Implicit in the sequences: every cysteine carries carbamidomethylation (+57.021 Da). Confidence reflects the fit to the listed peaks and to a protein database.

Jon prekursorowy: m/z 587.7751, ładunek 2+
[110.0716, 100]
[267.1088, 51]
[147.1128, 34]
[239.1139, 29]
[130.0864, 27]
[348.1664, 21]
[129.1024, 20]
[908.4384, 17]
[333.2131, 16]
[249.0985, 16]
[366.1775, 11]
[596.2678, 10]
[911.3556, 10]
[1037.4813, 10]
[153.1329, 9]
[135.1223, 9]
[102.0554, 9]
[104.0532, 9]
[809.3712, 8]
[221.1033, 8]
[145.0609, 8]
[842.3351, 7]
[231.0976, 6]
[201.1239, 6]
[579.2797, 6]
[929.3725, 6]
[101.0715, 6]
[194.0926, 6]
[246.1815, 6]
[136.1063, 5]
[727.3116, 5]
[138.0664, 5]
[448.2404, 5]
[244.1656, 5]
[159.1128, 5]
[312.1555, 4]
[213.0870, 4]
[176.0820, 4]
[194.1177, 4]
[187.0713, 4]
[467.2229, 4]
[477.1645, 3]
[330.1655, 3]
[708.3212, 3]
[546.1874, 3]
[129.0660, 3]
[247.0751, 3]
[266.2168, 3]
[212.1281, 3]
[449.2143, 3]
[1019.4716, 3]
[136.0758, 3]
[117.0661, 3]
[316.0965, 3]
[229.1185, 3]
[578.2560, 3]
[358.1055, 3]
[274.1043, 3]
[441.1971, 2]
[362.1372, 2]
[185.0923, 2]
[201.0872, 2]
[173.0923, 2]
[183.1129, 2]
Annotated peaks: y1+ at 147.1128; y2+ at 246.1815; y3+ at 333.2131; y4+ at 448.2404; y5+ at 579.2797; y6+ at 708.3212; y7+ at 809.3712; y8+ at 908.4384; y9+ at 1037.4813; b2+ at 267.1088; b3+ at 366.1775; b4+ at 467.2229; b5+ at 596.2678; b6+ at 727.3116; b7+ at 842.3351; b8+ at 929.3725; y1-H2O+ at 129.1024; y1-NH3+ at 130.0864; y9-H2O+ at 1019.4716; b2-H2O+ at 249.0985; b3-H2O+ at 348.1664; b4-H2O+ at 449.2143; b5-H2O+ at 578.2560; b8-H2O+ at 911.3556; a2+ at 239.1139; int VT-H2O at 183.1129; int VT at 201.1239; int TE-H2O at 213.0870; int EV at 229.1185; int TE at 231.0976; int MD at 247.0751; int EVT-H2O at 312.1555; int EVT at 330.1655; int TEM at 362.1372; int TEMD at 477.1645; immonium E at 102.0554; immonium M at 104.0532; immonium H at 110.0716
Likeliest peptide: HEVTEMDSVK (secure)
Monoisotopic mass: 1173.5336 Da; Intensity explained: 82%; Backbone bonds with an ion: 9 of 9; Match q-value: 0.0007; Protein match: Epiplakin (Eppk1, Q8R0W0); Protein's organism: Mus musculus; Neutral mass: 1173.536 Da; Termini: one end was not made by the enzyme; Order taken from the database: none

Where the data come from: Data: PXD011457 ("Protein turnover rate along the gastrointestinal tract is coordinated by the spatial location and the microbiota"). Sampled organism(s): Mus musculus. Sample conditions: treatment: germ-free. Protein cleavage by trypsin. Peptide fragmentation: HCD.